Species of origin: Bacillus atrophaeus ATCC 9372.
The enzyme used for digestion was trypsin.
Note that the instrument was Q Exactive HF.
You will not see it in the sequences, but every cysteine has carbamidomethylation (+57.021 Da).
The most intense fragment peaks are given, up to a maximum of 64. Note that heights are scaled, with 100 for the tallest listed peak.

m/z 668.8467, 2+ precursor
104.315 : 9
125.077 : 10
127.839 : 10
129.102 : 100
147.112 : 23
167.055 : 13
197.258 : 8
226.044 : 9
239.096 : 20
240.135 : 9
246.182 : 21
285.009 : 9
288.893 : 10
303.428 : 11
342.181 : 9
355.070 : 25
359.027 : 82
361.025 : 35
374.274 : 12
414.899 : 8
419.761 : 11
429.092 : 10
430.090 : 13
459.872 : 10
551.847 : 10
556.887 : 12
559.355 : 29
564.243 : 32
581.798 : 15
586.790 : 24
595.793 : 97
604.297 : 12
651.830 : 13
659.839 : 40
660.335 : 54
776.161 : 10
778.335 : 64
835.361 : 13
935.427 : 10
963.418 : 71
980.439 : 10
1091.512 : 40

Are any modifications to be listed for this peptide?
No, none to report.

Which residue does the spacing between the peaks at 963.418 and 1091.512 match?
Between the peaks lies a gap of 128.094, matching lysine (K), for which the residue mass is 128.095.

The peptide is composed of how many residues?
Its length is 11 residues.

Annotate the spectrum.
147.112 [y1+], 246.182 [y2+], 374.274 [y3+], 559.355 [y5+], 564.243 [b4+], 778.335 [b6+], 835.361 [b7+], 963.418 [b8+], 1091.512 [b9+], 595.793 [b10++], 129.102 [y1-H2O+], 586.790 [b10-H2O++], 935.427 [a8+], 659.839 [parent-H2O++], 660.335 [parent-NH3++]

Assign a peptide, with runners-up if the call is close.
RYEDVDGQKVK (prob. 99%)

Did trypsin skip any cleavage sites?
The enzyme failed to cut after R1 and K9, giving a count of 2.

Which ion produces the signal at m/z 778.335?
At m/z 778.335 the ion is b6+, which denotes the first 6 residues (RYEDVD), charge 1+.

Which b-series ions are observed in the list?
b4, b6, b7, b8, b9 and b10.